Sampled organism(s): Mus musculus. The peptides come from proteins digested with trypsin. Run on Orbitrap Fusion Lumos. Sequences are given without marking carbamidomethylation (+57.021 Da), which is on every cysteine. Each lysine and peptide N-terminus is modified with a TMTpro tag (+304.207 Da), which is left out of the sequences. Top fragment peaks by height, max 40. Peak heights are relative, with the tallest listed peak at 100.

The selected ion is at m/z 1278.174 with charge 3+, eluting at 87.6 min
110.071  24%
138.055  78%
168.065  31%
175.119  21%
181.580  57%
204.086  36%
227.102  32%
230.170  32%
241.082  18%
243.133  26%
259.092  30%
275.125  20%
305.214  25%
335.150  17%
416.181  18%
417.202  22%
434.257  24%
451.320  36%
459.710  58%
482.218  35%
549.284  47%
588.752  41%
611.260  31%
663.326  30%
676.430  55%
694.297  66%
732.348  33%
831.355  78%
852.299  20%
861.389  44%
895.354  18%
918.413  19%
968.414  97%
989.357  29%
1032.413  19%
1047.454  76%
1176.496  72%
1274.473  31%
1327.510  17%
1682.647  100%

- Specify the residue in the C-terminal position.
  Residue: arginine (R).

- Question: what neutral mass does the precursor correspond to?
  With 1.00728 as the proton mass, (m/z − 1.00728) × 3 = 3831.500 Da.

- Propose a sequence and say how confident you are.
  EDNS[Phospho]EGEEILEEVGGDPEEEDDHHM[Oxidation]EFCR (confident)

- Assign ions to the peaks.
  1682.647 y(13)-CH4SO
968.414 y(7)-CH4SO
831.355 y(6)-CH4SO
1047.454 b(7)-H3PO4
1176.496 b(8)-H3PO4
694.297 y(5)-CH4SO
549.284 b(2)
861.389 b(5)-H3PO4
482.218 y(3)
732.348 b(4)-H3PO4
1274.473 b(8)
611.260 y(4)
663.326 b(3)
305.214 intact tag
434.257 b(1)
110.071 imm H
175.119 y(1)
918.413 b(6)-H3PO4
1032.413 y(7)
895.354 y(6)
335.150 y(2)
1327.510 y(10)-CH4SO

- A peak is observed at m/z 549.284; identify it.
  The ion b(2) accounts for m/z 549.284: the first 2 residues (ED), charge 1+.